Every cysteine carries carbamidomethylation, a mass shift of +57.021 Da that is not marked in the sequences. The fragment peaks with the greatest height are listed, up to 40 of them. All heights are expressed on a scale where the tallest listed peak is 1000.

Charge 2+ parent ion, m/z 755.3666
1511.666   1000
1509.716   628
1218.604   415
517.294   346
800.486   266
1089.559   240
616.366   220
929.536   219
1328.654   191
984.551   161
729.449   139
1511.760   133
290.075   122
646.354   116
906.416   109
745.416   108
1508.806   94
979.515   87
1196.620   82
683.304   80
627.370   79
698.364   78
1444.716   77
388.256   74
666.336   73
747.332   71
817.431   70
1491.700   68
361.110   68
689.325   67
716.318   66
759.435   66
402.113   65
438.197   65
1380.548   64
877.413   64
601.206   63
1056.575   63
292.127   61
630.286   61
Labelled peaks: y3 +QLK 388.256, y4 +E 517.294, y5 +V 616.366, y6 +L 729.449, y7 +A 800.486, y8 +E 929.536, y9 +C 1089.559, y10 +E 1218.604, b2 +YQ 292.127, y11-H2O 1328.654, precursor 1509.716
Leading candidate: YQECEALVEQLK 99%
Modified residues: only the fixed ones
Theoretical neutral mass: 1508.7181 Da
Error: +0.4 ppm
Share of listed intensity explained: 46%
Bonds covered: 8 of 11
Source protein: Isoform 2 of Inhibitor of nuclear factor kappa-B kinase-interacting protein (Ikbip, Q9DBZ1-2)
Position in protein: 97-108
Organism: Mus musculus
Observed mass: 1508.719 Da
Stretches of unproven order: Y1-Q2, Q10-K12

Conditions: Sample organism: Mus musculus. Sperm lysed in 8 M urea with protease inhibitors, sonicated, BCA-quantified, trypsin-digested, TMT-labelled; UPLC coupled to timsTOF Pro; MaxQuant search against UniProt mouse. Sample details: material: sperm from caudal epididymis; time: 8 weeks old; multiplexed genotypes: Tmem232 knockout and wild type. Enzymatic digestion was performed using trypsin. Which instrument? timsTOF Pro. Processing: isotope clusters collapsed and converted to charge 1; other peaks left as measured.